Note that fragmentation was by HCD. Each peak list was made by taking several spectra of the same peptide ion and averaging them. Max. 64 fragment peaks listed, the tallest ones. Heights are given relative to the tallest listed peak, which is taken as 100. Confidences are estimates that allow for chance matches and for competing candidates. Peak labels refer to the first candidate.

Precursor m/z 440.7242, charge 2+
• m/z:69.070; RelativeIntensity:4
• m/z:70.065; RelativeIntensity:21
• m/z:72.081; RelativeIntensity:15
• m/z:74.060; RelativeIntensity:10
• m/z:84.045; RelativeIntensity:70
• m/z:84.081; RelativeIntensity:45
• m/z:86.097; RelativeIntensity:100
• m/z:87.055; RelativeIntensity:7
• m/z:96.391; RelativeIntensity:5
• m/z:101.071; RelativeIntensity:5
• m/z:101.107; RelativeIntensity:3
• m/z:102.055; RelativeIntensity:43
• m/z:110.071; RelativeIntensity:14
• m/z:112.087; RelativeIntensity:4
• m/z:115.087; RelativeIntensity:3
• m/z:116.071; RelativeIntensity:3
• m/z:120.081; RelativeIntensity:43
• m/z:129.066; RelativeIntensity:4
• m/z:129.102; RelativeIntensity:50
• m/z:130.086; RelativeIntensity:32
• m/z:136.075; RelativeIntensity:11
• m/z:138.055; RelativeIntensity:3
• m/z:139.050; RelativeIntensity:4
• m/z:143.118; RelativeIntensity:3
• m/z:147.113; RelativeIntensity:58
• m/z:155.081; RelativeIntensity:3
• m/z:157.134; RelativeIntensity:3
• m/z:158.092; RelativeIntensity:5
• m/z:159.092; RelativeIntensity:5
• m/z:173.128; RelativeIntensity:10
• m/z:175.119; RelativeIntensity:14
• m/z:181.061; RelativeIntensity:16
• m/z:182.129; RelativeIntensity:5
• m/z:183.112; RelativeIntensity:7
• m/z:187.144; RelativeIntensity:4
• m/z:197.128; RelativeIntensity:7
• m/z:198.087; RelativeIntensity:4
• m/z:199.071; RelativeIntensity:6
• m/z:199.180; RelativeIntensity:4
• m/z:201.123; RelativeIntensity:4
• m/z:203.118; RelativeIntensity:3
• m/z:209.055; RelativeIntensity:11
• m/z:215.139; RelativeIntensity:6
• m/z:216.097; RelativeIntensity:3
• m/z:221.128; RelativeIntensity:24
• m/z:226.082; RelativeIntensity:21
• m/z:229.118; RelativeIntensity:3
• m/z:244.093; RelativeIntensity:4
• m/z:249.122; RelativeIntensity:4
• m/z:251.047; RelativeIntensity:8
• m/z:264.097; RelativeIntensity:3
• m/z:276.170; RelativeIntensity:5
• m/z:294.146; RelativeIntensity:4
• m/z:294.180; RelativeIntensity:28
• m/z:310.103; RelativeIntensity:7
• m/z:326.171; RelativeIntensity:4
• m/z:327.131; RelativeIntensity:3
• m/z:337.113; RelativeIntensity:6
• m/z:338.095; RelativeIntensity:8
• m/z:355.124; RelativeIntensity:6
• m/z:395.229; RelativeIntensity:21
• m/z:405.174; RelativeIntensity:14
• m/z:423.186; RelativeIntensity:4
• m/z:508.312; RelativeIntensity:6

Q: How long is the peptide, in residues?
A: It has 7 residues.

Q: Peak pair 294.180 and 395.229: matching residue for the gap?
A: Measured gap 101.049 versus residue mass 101.048: a match to threonine (T).

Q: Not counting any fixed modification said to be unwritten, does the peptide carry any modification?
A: None to report.

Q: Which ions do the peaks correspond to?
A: 147.113 (y1 +K); 294.180 (y2 +F); 395.229 (y3 +T); 508.312 (y4 +L); 244.093 (b2 +EN); 129.102 (y1-H2O); 130.086 (y1-NH3); 276.170 (y2-H2O); 226.082 (b2-H2O); 355.124 (b3-H2O); 102.055 (a1); 216.097 (a2); 187.144 (LT-CO internal); 197.128 (LT-H2O internal); 215.139 (LT internal); 221.128 (TF-CO internal); 249.122 (TF internal); 74.060 (T immonium); 84.045 (E-H2O immonium); 84.081 (K-NH3 immonium); 86.097 (L/I immonium); 87.055 (N immonium); 101.107 (K immonium); 120.081 (F immonium)

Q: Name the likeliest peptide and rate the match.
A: ENELTFK
Estimated confidence: confident
Runners-up: none

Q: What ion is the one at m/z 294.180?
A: That's y2 at m/z 294.180, in other words the last 2 residues (FK), charge 1+.